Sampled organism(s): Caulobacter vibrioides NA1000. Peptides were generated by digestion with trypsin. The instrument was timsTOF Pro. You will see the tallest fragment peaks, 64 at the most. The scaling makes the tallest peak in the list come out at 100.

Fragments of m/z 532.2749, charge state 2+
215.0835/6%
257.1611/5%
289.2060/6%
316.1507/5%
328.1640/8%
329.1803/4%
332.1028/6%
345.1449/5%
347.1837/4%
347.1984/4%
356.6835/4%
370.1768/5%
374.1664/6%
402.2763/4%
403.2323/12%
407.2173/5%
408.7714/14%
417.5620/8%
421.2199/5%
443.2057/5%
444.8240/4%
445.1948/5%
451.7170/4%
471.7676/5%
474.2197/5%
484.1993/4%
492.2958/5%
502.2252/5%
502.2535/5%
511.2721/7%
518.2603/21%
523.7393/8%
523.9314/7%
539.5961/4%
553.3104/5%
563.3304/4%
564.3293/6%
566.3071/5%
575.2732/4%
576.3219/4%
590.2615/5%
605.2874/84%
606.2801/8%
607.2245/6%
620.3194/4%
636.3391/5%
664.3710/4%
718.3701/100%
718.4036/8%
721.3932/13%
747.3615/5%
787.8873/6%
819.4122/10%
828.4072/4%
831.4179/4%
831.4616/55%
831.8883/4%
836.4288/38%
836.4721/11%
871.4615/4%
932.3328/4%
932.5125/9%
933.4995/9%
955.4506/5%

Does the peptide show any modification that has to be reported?
Negative.

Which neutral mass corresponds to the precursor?
The value is 1062.535 Da, the product of (m/z − 1.00728) and 2.

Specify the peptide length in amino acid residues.
Residues: 9.

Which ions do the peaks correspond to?
| m/z | ion |
|---|---|
| 215.0835 | b2-H2O |
| 257.1611 | y2-NH3 |
| 316.1507 | int(LSD) |
| 403.2323 | y3 |
| 445.1948 | int(LSDE) |
| 518.2603 | y4 |
| 605.2874 | y5 |
| 718.3701 | y6 |
| 831.4616 | y7 |
| 932.5125 | y8 |

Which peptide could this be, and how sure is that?
MTLLSDEVR
Probability: 0.99

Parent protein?
Magnesium transporter MgtE intracellular domain-containing protein (CCNA_02138, A0A0H3C9Y2), residues 175 to 183.

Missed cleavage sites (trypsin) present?
No, none.

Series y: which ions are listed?
y3, y4, y5, y6, y7 and y8.